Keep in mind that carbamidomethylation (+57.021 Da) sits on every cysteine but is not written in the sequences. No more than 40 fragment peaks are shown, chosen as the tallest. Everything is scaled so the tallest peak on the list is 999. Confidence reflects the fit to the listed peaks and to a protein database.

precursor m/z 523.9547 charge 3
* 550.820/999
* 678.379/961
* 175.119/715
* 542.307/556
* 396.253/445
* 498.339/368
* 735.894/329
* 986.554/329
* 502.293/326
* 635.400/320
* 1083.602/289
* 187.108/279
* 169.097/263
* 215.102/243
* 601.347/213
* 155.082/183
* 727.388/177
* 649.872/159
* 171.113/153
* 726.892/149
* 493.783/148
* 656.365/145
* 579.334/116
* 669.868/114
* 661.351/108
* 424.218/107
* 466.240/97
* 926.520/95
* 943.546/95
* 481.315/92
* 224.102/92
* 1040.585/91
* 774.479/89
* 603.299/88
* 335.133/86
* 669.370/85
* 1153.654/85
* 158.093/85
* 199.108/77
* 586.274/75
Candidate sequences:
- VDGPTPPDRHPLLR	0.99
Formula: C69H112N22O20; Theoretical neutral mass: 1568.8423 Da; Error: -0.0 ppm; Explained intensity: 86%; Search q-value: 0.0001; From protein: Omega-hydroxypalmitate O-feruloyl transferase (MMYC01_204046, A0A175VTY6); Residues: 222-235; Taxon: Madurella mycetomatis; Neutral mass: 1568.842 Da
Annotation:
ion	m/z
int. GP	155.082
y1-NH3	158.093
int. PT-CO	171.113
y1	175.119
a2	187.108
int. PT	199.108
b2	215.102
y6^2	396.253
int. PPDR	466.240
y4-NH3	481.315
y8-NH3^2	493.783
y4	498.339
y8^2	502.293
y9-NH3^2	542.307
y9^2	550.820
y10^2	601.347
int. PPDRH	603.299
y5	635.400
y11^2	649.872
y12-H2O^2	669.370
y12-NH3^2	669.868
y12^2	678.379
y13-H2O^2	726.892
y13-H2O^2+i	727.388
y13^2	735.894
y6-NH3	774.479
y8-NH3	986.554
y9-NH3	1083.602

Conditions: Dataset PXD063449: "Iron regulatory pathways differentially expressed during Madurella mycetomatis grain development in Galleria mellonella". Source organism: Madurella mycetomatis. Sample details: strain: MM55; material: mycelia; treatment: iron limitation; time: 7 days; medium: iron-deplete yeast nitrogen base with glucose and glutamine, pH 6.5; extract: SDS lysate, FASP tryptic digest. Proteolysis: trypsin. Spectra were recorded on Q Exactive using HCD fragmentation.